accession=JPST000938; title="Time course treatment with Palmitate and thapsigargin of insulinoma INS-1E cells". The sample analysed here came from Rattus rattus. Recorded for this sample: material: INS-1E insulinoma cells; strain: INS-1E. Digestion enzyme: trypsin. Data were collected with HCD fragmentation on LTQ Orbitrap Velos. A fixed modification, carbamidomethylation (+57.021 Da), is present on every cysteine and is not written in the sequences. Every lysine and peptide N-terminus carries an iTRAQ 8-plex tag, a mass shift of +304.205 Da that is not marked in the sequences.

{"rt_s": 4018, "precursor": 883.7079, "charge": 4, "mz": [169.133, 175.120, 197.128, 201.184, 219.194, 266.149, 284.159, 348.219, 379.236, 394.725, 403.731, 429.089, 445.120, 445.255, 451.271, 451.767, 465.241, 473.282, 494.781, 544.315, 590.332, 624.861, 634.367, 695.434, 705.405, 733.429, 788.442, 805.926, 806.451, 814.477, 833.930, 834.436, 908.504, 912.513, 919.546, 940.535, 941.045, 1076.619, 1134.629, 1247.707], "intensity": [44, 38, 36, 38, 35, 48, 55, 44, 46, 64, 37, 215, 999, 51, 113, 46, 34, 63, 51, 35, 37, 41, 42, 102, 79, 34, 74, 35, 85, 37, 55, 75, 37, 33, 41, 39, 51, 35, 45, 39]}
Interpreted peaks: y1 at 175.120, y4 at 473.282, y6 at 733.429, b3 at 634.367, b4 at 705.405, b5 at 806.451, b6 at 919.546, b8 at 1134.629, b9 at 1247.707, b5-H2O at 788.442
Proposed peptide: ETVATLSQIPVSIFVTGDSGNGM[+15.9949]SSFINALR
Confidence: 90%
Could also be: none in contention
Precursor error: -5.9 ppm
Explained intensity: 17%
Bonds covered: 9 of 30
Protein: Immunity-related GTPase family M protein (Irgm, Q6AYC2)
Location: 69-99
Order taken from the database: E1-V3, S7-Q8, P10-S25, F26-I27, N28-L30